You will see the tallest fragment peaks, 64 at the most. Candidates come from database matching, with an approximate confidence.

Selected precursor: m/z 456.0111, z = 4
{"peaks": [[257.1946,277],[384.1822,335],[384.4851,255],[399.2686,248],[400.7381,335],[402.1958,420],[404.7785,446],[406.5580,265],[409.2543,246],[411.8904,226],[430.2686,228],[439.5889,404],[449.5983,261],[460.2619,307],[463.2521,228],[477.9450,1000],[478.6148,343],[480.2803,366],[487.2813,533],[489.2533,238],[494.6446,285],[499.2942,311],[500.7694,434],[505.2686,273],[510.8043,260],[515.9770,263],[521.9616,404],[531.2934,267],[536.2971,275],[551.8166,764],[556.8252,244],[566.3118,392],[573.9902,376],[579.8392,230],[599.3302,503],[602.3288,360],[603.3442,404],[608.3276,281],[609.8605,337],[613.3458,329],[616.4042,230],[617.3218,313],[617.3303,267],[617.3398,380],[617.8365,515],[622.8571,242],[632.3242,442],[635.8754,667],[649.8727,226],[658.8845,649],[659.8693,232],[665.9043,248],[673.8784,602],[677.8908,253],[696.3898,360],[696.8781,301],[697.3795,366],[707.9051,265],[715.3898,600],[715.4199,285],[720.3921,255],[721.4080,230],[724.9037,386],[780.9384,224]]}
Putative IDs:
1. TLSKSDAKKAASKMLLE: 0.99
Formula: C78H141N21O26S
Cleavages seen: 8 of 16
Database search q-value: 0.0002
Source protein: Chitinase domain-containing protein 1 (Chid1, Q922Q9)
Position in protein: 20-36
Species: Mus musculus
Measured neutral mass: 1820.015 Da
Order not shown by the fragments: S3-K4, S5-D6, A7-K9, S12-K13, M14-L15, L16-E17
Assignments:
y4	505.2686
y6	720.3921
y13(2+)	696.3898
y15(3+)	536.2971
y16(3+)	573.9902
b4	430.2686
b6	632.3242
b9(2+)	480.2803
b13(2+)	658.8845
b13(3+)	439.5889
b15(2+)	780.9384
y9-17(2+)	487.2813
b5-18	499.2942
b13-18(2+)	649.8727
b14-18(2+)	715.3898
internal-AKKA	399.2686
internal-KSDA	402.1958
internal-SKML	460.2619

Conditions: The sample under study is from Mus musculus. The study builds a DIA-MS peptidomics workflow for mouse plasma, using organ-derived peptides to make empirical spectral libraries. Peptide extracts from plasma and eleven organs were acquired by DDA and DIA, used to build libraries, and then applied to plasma DIA data. The sample: material: cerebellum; extract: endogenous peptide extract. Data were acquired on peptides that had not been treated with a protease. Which instrument? timsTOF HT.